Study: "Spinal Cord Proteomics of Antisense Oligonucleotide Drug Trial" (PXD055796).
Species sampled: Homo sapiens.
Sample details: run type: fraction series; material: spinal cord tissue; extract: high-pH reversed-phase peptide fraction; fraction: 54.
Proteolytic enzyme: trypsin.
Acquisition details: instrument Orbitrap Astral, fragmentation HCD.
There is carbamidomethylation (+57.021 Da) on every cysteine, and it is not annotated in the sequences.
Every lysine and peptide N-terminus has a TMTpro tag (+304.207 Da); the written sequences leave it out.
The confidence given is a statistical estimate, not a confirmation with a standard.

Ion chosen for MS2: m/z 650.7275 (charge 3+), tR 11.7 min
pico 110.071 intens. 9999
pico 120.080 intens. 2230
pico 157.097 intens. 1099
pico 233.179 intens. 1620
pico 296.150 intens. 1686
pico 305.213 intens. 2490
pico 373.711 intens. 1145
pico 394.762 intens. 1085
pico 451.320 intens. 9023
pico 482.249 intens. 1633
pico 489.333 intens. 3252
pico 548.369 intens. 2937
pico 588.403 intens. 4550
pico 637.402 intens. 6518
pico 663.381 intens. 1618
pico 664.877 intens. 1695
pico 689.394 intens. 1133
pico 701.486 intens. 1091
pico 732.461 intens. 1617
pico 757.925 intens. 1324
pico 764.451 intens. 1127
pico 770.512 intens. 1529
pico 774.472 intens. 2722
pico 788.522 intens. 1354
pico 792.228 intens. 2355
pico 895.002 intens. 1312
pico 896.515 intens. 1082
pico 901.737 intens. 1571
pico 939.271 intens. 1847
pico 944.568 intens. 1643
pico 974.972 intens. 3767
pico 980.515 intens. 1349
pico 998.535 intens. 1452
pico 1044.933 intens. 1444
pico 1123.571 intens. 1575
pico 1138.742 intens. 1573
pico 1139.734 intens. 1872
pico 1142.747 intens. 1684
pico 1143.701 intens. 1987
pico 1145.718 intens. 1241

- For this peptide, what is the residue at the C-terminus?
  That is lysine (K).

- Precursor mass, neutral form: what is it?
  1949.161 Da [(m/z − 1.00728) × 3].

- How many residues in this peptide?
  Residues: 12.

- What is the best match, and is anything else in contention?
  LAVLSSSLTHWK
Assignment confidence: very high, 99%

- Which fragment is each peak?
  451.320 = y1 | 637.402 = y2 | 774.472 = y3 | 489.333 = b2 | 588.403 = b3 | 701.486 = b4 | 788.522 = b5 | 757.925 = y11-H2O 2+ | 770.512 = b5-H2O | 944.568 = b7-H2O | 110.071 = imm(H) | 305.213 = tag ion